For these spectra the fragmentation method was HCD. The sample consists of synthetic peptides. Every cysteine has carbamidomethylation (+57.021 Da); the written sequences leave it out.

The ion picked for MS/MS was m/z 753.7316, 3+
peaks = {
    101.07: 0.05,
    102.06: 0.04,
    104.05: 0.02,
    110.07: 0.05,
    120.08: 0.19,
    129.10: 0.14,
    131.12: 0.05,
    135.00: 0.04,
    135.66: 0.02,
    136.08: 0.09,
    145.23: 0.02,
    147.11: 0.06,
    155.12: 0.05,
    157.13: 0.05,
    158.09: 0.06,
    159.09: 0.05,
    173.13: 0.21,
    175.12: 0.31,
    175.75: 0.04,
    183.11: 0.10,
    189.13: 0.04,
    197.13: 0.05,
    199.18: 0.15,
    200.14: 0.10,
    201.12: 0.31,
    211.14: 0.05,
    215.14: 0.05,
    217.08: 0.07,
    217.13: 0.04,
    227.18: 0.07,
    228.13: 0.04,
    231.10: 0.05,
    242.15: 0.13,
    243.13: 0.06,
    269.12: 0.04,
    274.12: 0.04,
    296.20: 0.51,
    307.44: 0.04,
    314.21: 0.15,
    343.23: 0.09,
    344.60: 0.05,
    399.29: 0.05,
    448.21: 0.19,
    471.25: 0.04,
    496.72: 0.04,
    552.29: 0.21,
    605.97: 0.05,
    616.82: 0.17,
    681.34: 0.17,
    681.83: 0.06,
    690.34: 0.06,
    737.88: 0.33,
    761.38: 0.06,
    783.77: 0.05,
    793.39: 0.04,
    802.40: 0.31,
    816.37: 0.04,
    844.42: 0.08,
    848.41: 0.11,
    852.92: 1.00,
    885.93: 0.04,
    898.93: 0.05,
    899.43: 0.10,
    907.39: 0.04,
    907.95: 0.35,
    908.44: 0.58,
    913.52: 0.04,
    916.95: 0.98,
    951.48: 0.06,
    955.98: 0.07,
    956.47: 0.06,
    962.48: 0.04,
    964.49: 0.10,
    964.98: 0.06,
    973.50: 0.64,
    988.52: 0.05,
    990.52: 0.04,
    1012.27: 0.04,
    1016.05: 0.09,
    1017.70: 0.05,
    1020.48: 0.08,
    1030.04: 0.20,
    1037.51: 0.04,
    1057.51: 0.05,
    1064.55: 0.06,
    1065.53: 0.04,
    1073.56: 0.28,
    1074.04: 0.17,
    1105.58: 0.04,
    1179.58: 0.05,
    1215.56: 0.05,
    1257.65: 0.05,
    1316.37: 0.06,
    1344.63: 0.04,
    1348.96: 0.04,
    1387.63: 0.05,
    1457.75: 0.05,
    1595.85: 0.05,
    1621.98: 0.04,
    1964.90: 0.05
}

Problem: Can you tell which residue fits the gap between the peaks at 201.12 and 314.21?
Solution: That is a gap of 113.09, so it matches leucine or isoleucine (L/I) (residue mass 113.08).

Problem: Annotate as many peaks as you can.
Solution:
y1 175.12
y4 448.21
y6 690.34
y7 761.38
y8 848.41
y10^2+ 552.29
y11^2+ 616.82
y12^2+ 681.34
y13^2+ 737.88
y14^2+ 802.40
y15^2+ 852.92
y16^2+ 916.95
y17^2+ 973.50
y18^2+ 1030.04
y19^2+ 1073.56
b2 201.12
b3 314.21
y1-NH3 158.09
y12-NH3 1344.63
y14-H2O^2+ 793.39
y15-NH3^2+ 844.42
y16-H2O^2+ 907.95
y16-NH3^2+ 908.44
y17-H2O^2+ 964.49
y17-NH3^2+ 964.98
y19-H2O^2+ 1064.55
b2-H2O 183.11
b3-H2O 296.20
a2 173.13
int. LL-CO 199.18
int. EL-CO 215.14
int. SE 217.08
int. LL 227.18
int. TE 231.10
int. LQ 242.15
int. EL 243.13
imm(Q) 101.07
imm(E) 102.06

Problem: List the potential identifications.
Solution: LSLLQTELEEVRSALEGSER - very high